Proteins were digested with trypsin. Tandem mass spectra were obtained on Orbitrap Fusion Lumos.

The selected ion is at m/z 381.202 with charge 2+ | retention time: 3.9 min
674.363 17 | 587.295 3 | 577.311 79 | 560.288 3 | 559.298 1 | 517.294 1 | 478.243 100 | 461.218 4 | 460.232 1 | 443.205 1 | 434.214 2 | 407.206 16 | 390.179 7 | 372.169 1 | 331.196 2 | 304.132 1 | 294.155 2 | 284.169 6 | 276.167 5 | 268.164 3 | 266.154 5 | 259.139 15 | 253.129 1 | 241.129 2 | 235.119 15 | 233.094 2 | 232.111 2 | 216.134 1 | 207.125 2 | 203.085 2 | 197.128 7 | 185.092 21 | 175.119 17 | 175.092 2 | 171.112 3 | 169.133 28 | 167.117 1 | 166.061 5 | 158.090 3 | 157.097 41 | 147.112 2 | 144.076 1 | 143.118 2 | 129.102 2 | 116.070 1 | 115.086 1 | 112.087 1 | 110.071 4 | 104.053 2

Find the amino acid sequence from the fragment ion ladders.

Precursor m/z 381.202, charge 2+, neutral mass 760.389 Da.

y ladder (C-terminus first), start = water + proton (19.018):
y1 175.119: +156.101 = R
y2 276.167: +101.048 = T
y3 407.206: +131.039 = M
y4 478.243: +71.037 = A
y5 577.311: +99.068 = V
y6 674.363: +97.052 = P
Gap between the last y ion and the whole peptide (MH+): 87.03 = S

The match is the peptide SPVAMTR. Its calculated mass is 760.390 Da.

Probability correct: 99%
Labelled peaks: y4 at 478.243, y5 at 577.311, a2 at 157.097, int. PV-CO at 169.133, b2 at 185.092, y6 at 674.363, y1 at 175.119, y3 at 407.206, y2-NH3 at 259.139, int. PV at 197.128, y3-NH3 at 390.179, y2 at 276.167, y4-NH3 at 461.218, y1-NH3 at 158.090, int. VA at 171.112, int. PVA at 268.164, y5-NH3 at 560.288, int. MT at 233.094, int. VA-CO at 143.118, int. AM at 203.085, M immonium at 104.053, int. AMT at 304.132, R-NH3 immonium at 112.087, y4-H2O at 460.232, y5-H2O at 559.298